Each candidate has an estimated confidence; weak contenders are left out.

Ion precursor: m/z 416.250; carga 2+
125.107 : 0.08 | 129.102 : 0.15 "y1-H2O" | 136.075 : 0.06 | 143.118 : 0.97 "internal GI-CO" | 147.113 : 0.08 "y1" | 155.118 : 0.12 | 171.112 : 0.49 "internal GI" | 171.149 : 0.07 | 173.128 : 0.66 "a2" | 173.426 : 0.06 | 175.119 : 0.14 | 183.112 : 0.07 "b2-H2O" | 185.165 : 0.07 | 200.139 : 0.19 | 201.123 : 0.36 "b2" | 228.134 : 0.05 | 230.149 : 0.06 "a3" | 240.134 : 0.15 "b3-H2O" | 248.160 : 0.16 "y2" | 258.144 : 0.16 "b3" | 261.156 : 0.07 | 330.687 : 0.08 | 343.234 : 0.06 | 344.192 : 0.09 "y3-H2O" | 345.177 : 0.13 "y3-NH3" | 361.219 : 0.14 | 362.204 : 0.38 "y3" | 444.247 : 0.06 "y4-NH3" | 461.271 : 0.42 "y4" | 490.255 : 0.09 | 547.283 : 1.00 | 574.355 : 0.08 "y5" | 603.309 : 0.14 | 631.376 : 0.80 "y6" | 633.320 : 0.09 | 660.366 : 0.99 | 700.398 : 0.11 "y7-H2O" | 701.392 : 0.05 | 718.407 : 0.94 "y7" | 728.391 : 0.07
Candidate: LSGIVNTK - secure
Calculated monoisotopic mass: 830.4862 Da | Intensity explained: 64% | Cleavages seen: 7 of 7 | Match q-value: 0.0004 | Organism: Enterocloster hominis | Stretches of unproven order: none

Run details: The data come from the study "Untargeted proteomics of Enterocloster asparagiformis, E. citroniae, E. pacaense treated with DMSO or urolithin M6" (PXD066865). Sample details: material: cell lysate; treatment: vehicle (DMSO); time: 4 h. Digested with trypsin. Data acquired on Orbitrap Fusion.